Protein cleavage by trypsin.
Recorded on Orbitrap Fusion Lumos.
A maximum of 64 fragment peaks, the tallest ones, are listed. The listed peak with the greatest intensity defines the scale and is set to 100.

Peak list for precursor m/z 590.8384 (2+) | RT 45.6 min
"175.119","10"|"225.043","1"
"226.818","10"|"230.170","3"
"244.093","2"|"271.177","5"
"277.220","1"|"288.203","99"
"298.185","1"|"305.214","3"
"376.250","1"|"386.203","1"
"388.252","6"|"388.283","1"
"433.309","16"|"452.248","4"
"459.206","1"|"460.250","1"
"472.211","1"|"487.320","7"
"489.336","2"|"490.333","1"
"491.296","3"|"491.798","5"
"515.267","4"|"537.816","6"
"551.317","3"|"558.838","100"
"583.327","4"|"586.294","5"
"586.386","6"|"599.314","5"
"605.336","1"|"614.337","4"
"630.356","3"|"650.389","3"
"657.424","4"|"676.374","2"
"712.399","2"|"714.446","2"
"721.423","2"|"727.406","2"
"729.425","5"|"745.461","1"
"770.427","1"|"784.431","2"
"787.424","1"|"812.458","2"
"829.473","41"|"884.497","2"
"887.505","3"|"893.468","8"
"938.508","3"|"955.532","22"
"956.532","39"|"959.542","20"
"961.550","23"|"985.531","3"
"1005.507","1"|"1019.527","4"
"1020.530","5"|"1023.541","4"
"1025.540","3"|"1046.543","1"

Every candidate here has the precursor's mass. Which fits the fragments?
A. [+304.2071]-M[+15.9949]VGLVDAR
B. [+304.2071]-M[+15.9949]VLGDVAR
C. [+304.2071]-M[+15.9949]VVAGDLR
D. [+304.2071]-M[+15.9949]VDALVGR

[+304.2071]-M[+15.9949]VVAGDLR, choice C.

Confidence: 99%
Labelled peaks: {"y1": 175.119, "int(AGD)": 244.093, "y2-NH3": 271.177, "y2": 288.203, "tag ion": 305.214, "y3-NH3": 386.203, "b1": 452.248, "y4": 460.250, "b2-CH4SO": 487.320, "b2": 551.317, "p-CH4SO(2+)": 558.838, "b3-CH4SO": 586.386, "y6": 630.356, "b3": 650.389, "b4-CH4SO": 657.424, "y7-NH3": 712.399, "b5-CH4SO": 714.446, "b4": 721.423, "y7": 729.425, "b6-CH4SO": 829.473, "b6": 893.468}